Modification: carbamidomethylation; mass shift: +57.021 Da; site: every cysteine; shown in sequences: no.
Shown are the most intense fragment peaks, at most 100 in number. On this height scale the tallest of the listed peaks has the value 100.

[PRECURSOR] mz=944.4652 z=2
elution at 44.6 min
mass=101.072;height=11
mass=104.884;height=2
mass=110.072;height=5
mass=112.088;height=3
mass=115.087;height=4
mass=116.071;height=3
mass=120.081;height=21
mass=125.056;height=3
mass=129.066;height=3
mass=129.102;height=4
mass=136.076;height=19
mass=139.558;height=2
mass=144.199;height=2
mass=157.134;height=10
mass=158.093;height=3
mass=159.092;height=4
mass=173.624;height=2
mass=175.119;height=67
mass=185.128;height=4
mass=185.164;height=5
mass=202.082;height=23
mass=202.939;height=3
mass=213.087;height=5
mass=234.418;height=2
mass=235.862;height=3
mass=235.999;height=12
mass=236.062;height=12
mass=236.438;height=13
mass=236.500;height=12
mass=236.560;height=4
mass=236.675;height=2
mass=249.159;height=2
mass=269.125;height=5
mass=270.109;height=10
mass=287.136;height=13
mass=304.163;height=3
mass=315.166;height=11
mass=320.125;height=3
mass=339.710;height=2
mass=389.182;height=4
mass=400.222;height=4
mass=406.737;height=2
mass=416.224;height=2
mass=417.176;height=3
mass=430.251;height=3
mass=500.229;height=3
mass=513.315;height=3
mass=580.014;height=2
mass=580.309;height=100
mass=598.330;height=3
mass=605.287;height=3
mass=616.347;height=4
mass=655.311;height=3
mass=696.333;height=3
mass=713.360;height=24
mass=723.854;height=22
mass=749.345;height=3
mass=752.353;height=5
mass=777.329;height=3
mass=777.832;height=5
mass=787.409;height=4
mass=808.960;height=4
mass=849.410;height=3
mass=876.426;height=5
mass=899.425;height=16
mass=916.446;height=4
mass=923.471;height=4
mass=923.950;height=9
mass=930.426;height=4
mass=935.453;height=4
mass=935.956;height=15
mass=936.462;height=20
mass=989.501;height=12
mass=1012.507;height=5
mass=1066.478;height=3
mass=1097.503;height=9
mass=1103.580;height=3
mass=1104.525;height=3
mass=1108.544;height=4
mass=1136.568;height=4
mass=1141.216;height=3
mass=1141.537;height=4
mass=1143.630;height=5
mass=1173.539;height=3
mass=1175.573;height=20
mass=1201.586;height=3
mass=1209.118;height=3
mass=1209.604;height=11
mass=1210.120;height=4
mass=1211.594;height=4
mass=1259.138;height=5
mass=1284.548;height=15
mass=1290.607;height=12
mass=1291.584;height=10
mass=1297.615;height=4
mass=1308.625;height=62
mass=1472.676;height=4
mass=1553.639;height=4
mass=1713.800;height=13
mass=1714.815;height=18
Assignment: ALQERDYIFGN[Deamidated]YIER (high, 99%)
Modified residues: deamidation on N11
Monoisotopic mass: 1886.9163 Da
Precursor error: -0.2 ppm
Share of listed intensity explained: 62%
Bond coverage: 10 of 14
Measured neutral mass: 1886.916 Da
Residues the ladder does not order: A1-L2, Q3-E4, G10-N11, Y12-I13
Labelled peaks:
  175.119 y1 +R
  304.163 y2 +E
  580.309 y4 +YI
  752.353 y6 +GN[Deamidated]
  899.425 y7 +F
  1012.507 y8 +I
  1175.573 y9 +Y
  1290.607 y10 +D
  723.854 y11++ +R
  185.128 b2 +AL
  598.330 b5 +QER
  713.360 b6 +D
  876.426 b7 +Y
  989.501 b8 +I
  1136.568 b9 +F
  1308.625 b11 +GN[Deamidated]
  1713.800 b14 +YIE
  158.093 y1-NH3
  287.136 y2-NH3
  400.222 y3-NH3
  696.333 b6-NH3
  1291.584 b11-NH3
  157.134 a2
  935.453 parent-H2O++
  935.956 parent-NH3++
  320.125 int FGN[Deamidated]
  101.072 immonium Q
  112.088 immonium R-NH3
  120.081 immonium F
  136.076 immonium Y
  936.462 parent-NH3++ isotope
  1714.815 b14 isotope

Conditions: Organism: Homo sapiens. Sample conditions: strain: HEK293T; medium: DMEM with 10% fetal calf serum and 2 mM glutamine; method: Q Exactive, HCD, label-free. The proteins underwent trypsin digestion. Fragmented using HCD.